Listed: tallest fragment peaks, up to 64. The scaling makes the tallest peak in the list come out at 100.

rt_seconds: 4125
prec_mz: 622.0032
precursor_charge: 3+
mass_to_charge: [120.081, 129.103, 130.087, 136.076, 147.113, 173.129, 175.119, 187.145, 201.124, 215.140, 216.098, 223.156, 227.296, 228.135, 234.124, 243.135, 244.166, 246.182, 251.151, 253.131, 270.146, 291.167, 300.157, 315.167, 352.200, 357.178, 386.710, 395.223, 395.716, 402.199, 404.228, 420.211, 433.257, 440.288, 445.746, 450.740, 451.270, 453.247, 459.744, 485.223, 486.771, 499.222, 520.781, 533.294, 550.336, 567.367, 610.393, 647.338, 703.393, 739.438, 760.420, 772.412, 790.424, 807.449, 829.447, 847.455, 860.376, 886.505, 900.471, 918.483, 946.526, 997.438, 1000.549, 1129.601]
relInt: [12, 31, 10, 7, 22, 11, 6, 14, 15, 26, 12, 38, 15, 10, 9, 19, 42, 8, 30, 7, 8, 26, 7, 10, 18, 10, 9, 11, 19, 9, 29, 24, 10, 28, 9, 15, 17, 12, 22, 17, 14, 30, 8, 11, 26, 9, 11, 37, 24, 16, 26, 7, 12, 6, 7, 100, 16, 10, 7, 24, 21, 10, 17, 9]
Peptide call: HISLVH[Oxidation]SQVSLNIEGSK
Confidence in the match: 0.90
PTMs: oxidation on H6 | Calculated mass: 1862.9850 Da | Precursor error: +1.5 ppm | Cleavages seen: 13 of 16 | Measured neutral mass: 1862.988 Da | Order not shown by the fragments: H1-I2, S3-L4, G15-S16
Ion assignments: {"y8": 847.455, "a2": 223.156, "y6": 647.338, "y1-H2O": 129.103, "b2": 251.151, "int. IE-CO": 215.140, "b5": 550.336, "y3": 291.167, "y7": 760.420, "b8": 918.483, "y4": 420.211, "b6": 703.393, "b8^2+": 459.744, "y1": 147.113, "y9": 946.526, "int. IE": 243.135, "b7^2+": 395.716, "b6^2+": 352.200, "b4": 451.270, "b8-H2O^2+": 450.740, "int. IS": 201.124, "b7": 790.424, "int. SQ": 216.098, "int. SLVH[Oxidation]": 453.247, "int. IS-CO": 173.129, "y5": 533.294, "y6-H2O^2+": 315.167, "b4-H2O": 433.257, "y1-NH3": 130.087, "int. QV": 228.135, "int. NIE": 357.178, "b7-H2O^2+": 386.710, "y4-H2O": 402.199, "y8-H2O": 829.447, "b7-H2O": 772.412, "int. VH[Oxidation]": 253.131, "int. IEG": 300.157, "b8-H2O": 900.471}

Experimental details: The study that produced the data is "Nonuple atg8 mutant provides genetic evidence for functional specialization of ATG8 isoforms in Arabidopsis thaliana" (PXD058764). Species sampled: Arabidopsis thaliana. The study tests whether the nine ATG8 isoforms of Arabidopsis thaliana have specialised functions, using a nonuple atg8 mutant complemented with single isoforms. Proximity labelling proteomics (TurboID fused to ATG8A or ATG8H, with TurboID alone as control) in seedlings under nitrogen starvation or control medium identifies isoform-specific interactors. Conditions of this sample: strain: Col-0; material: seedlings, 7-day-old; extract: streptavidin pull-down of biotinylated proteins, on-bead trypsin digest. The digest was prepared with trypsin. MS2 spectra: HCD, acquired on Orbitrap Exploris 480.